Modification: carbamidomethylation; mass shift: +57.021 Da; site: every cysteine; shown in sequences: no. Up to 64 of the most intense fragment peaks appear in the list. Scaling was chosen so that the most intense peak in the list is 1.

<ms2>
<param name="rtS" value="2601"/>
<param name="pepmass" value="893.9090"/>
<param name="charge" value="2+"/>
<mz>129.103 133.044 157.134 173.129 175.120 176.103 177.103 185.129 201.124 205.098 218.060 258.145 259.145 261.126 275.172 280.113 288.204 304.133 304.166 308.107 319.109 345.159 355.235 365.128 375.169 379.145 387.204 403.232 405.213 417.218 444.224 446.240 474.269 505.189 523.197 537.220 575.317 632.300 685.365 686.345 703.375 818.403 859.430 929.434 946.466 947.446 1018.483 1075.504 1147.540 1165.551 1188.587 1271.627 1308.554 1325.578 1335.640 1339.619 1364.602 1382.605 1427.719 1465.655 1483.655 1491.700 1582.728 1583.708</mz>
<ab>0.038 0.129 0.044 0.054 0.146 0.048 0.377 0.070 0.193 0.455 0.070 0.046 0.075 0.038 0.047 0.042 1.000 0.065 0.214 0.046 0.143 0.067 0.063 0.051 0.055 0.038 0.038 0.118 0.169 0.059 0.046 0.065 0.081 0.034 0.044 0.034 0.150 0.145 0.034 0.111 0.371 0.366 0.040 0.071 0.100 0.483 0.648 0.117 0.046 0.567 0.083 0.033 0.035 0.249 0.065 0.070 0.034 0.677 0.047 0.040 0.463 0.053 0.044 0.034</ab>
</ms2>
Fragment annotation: y1 (175.120) | y2 (288.204) | y3 (403.232) | y4 (474.269) | y5 (575.317) | y6 (703.375) | y7 (818.403) | y8 (947.446) | y9 (1018.483) | y10 (1165.551) | y11 (1325.578) | y12 (1382.605) | y13 (1483.655) | y14 (1582.728) | b2 (205.098) | b3 (304.166) | b4 (405.213) | y6-H2O (685.365) | y6-NH3 (686.345) | y8-H2O (929.434) | y10-H2O (1147.540) | y11-NH3 (1308.554) | y12-H2O (1364.602) | y13-H2O (1465.655) | b4-H2O (387.204) | b5-H2O (444.224) | a2 (177.103) | internal VT-CO (173.129) | internal VT (201.124) | internal GC (218.060) | internal VTG (258.145) | internal CF-CO (280.113) | internal CF (308.107) | internal TGC (319.109) | internal GCF (365.128) | internal CFA (379.145) | Imm-C(cam) (133.044)
Possible peptides:
#1 GFVTGCFAEDQTADLR [99%]
Theoretical neutral mass: 1785.7992 Da
Backbone bonds with an ion: 14 of 15
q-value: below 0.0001
Observed mass: 1785.803 Da

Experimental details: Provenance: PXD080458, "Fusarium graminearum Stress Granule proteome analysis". Species of origin: Fusarium graminearum. Protein cleavage by trypsin. Spectrometer: Q Exactive.